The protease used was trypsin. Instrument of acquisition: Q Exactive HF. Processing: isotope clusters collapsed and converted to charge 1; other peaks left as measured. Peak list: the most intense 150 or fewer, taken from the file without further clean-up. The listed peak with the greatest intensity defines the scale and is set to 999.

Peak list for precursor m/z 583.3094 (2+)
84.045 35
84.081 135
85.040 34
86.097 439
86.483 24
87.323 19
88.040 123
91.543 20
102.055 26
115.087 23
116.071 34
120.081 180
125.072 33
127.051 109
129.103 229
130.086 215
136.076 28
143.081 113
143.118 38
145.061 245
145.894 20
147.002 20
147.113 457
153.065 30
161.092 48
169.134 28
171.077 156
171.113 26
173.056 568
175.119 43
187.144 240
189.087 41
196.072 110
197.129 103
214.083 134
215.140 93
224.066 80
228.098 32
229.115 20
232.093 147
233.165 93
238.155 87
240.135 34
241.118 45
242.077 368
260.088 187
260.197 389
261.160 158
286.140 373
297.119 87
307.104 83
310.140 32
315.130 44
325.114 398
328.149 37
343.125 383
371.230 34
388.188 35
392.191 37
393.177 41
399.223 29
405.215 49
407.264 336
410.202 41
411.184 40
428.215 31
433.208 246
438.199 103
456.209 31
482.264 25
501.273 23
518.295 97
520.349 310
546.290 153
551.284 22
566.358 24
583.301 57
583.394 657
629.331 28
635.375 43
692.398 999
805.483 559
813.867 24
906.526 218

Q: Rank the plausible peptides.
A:
  DGSTLGDIFLK (99%)

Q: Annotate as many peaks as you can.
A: y1 at 147.113, y2 at 260.197, y3 at 407.264, y4 at 520.349, y5 at 635.375, y6 at 692.398, y7 at 805.483, y8 at 906.526, b2 at 173.056, b3 at 260.088, y1-H2O at 129.103, y1-NH3 at 130.086, b3-H2O at 242.077, b4-H2O at 343.125, b5-H2O at 456.209, a1 at 88.040, a2 at 145.061, a3 at 232.093, int(LG-CO) at 143.118, int(ST-CO) at 161.092, int(ST-H2O) at 171.077, int(LG) at 171.113, int(TL-CO) at 187.144, int(ST) at 189.087, int(TL-H2O) at 197.129, int(TL) at 215.140, int(IF-CO) at 233.165, int(IF) at 261.160, int(LGD) at 286.140, int(LGDI) at 399.223, int(GDIF) at 433.208, imm. K-NH3 at 84.081, imm. L/I at 86.097, imm. F at 120.081

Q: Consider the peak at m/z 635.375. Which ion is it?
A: mz=635.375; ion=y5; description=the last 5 residues (DIFLK), charge 1+

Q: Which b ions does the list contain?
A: b2 and b3.

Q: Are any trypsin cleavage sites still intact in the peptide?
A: Zero.